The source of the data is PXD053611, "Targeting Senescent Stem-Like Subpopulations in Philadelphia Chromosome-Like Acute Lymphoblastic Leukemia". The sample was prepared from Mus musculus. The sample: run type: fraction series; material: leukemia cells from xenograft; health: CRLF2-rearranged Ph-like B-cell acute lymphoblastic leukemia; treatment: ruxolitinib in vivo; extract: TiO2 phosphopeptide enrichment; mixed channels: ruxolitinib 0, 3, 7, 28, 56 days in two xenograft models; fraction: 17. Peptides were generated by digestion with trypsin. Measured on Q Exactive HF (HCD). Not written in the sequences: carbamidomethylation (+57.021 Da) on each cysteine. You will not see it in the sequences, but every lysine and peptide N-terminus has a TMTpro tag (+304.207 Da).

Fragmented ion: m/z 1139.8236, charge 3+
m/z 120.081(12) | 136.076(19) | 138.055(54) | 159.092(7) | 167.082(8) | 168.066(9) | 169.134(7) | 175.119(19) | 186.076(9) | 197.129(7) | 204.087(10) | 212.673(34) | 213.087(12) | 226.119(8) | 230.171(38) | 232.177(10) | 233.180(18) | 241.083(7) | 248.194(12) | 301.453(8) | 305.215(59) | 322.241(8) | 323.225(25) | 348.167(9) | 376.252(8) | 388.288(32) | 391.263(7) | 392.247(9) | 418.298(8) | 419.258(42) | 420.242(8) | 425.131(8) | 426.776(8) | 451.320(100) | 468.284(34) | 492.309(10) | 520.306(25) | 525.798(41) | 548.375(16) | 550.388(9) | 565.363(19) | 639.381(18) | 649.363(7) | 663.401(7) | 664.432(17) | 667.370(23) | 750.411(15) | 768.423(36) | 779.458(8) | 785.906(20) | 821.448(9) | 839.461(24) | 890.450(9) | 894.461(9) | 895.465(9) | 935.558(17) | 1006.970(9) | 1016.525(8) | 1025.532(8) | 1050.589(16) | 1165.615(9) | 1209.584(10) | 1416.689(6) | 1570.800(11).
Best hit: NTFTAWS[Phospho]EEDS[Phospho]DYEIDDRDVNK - strong
Molecular formula: C128[13C]14H213N31[15N]4O58P2 | Calculated monoisotopic mass: 3416.4620 Da | Explained intensity: 56% | Cleavages seen: 14 of 21 | Protein match: La-related protein 1 (Larp1, Q6ZQ58) | Residues: 598-619 | Precursor neutral mass: 3416.449 Da
Marked peaks:
mz,ion
451.32,y1 +K
565.36,y2 +N
664.43,y3 +V
779.46,y4 +D
935.56,y5 +R
468.28,y5(2+)
1050.59,y6 +D
525.80,y6(2+)
1165.62,y7 +D
1570.80,y10 +YEI
785.91,y10(2+)
419.26,b1 +N
520.31,b2 +T
667.37,b3 +F
768.42,b4 +T
839.46,b5 +A
1025.53,b6 +W
649.36,b3-H2O
750.41,b4-H2O
821.45,b5-H2O
391.26,a1
492.31,a2
639.38,a3
120.08,imm F
136.08,imm Y
159.09,imm W
305.22,tag ion